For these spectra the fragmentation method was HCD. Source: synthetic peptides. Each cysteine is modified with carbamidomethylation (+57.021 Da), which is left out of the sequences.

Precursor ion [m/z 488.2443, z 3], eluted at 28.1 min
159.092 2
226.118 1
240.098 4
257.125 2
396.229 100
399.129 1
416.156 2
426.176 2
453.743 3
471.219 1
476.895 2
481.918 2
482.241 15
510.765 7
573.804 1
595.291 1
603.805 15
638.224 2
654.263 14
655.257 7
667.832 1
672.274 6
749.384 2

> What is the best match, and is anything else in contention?
* QQWNDPRLSYR [0.99]

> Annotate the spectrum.
| m/z | ion |
|---|---|
| 396.23 | y6++ |
| 603.81 | y9++ |
| 482.24 | p-H2O+++ |
| 654.26 | b5-H2O |
| 510.77 | y8++ |
| 672.27 | b5 |
| 240.10 | b2-NH3 |
| 453.74 | y7++ |
| 159.09 | Imm-W |
| 416.16 | internal-WND |
| 257.13 | b2 |
| 426.18 | b3-NH3 |
| 595.29 | y9-NH3++ |
| 667.83 | y10++ |

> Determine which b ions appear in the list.
b2 and b5.